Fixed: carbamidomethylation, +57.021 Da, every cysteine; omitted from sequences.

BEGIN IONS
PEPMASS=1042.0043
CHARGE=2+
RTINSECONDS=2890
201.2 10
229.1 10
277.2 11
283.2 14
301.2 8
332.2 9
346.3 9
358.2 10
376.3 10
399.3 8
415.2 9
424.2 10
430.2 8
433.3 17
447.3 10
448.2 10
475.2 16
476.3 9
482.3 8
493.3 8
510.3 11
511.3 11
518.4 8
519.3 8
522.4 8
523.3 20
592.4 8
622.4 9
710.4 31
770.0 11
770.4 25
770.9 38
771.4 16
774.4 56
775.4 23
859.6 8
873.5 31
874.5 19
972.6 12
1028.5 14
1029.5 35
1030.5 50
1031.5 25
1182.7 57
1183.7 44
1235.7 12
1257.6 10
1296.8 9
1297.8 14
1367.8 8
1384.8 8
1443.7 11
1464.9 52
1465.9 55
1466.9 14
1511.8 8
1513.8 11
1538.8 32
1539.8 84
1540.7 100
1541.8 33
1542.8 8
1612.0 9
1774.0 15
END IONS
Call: EVFGLPGGANLPMYDEFAR
Estimated confidence: very likely
Backbone bonds with an ion: 4 of 18; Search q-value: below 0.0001; Source protein: Acetolactate synthase (Nmar_1072, A9A4J0); Position in protein: 24-42; Organism: Nitrosopumilus maritimus; Order not fixed by the main ion series: E1-V2, F3-G4, L5-L11, P12-D15, E16-R19
What each peak is:
y4 522.4
y8 1028.5
b2 229.1
b4 433.3
b3-18 358.2
b4-18 415.2
a2 201.2
a5 518.4
b3 or y3-17 376.3

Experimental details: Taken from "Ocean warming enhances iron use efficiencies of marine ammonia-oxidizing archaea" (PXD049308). Sample species: Nitrosopumilus maritimus SCM1. Cleavage enzyme: trypsin. Instrument: Orbitrap Fusion. Fragment tolerance: 0.5 m/z.